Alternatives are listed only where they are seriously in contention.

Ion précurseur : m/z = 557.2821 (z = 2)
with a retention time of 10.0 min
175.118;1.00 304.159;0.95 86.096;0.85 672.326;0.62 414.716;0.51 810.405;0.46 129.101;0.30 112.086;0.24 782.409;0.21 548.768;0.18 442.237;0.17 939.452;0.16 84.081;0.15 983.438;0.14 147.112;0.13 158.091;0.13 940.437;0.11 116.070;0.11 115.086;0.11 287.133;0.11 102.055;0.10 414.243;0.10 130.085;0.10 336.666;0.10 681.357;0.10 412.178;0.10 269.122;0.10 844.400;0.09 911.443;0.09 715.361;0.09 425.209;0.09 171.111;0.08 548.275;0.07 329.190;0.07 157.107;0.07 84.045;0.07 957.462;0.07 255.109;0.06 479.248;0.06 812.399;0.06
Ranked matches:
1. LGDRPAAEER, very high
Modified residues: none
Chemical formula: C45H76N16O17
Calculated monoisotopic mass: 1112.5574 Da
Intensity explained: 78%
Bond coverage: 6 of 9
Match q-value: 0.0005
Source protein: Uncharacterized protein (NITMOv2_0478, A0A0K2G7U1)
Measured neutral mass: 1112.550 Da
Identified fragments:
175.118;1.00 [y1] 304.159;0.95 [y2] 86.096;0.85 [imm. L/I] 672.326;0.62 [y6] 414.716;0.51 [y7++] 810.405;0.46 [b8] 129.101;0.30 [unknown] 112.086;0.24 [imm. R-NH3] 782.409;0.21 [a8] 548.768;0.18 [p-NH3++] 442.237;0.17 [b4] 939.452;0.16 [b9] 84.081;0.15 [unknown] 983.438;0.14 [y9-NH3] 147.112;0.13 [unknown] 158.091;0.13 [y1-NH3] 940.437;0.11 [unknown] 116.070;0.11 [unknown] 115.086;0.11 [unknown] 287.133;0.11 [y2-NH3] 102.055;0.10 [imm. E] 414.243;0.10 [a4] 130.085;0.10 [unknown] 336.666;0.10 [y6++] 681.357;0.10 [b7] 412.178;0.10 [unknown] 269.122;0.10 [unknown] 844.400;0.09 [unknown] 911.443;0.09 [unknown] 715.361;0.09 [unknown] 425.209;0.09 [b4-NH3] 171.111;0.08 [b2] 548.275;0.07 [p-H2O++] 329.190;0.07 [unknown] 157.107;0.07 [y1-H2O] 84.045;0.07 [imm. E-H2O] 957.462;0.07 [unknown] 255.109;0.06 [unknown] 479.248;0.06 [unknown] 812.399;0.06 [unknown]

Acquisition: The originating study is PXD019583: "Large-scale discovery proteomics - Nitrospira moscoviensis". The sample was obtained from Nitrospira moscoviensis. The sample: run type: fraction series; strain: M-1; genome: NZ_CP011801.1; material: cells; medium: NOB mineral salts medium with nitrite; setting: membrane bioreactor, steady state; extract: soluble protein fraction, high pH reversed-phase fractionated; fraction: high pH fraction 1. Proteolysis was carried out with trypsin. Instrument for these spectra: Q Exactive.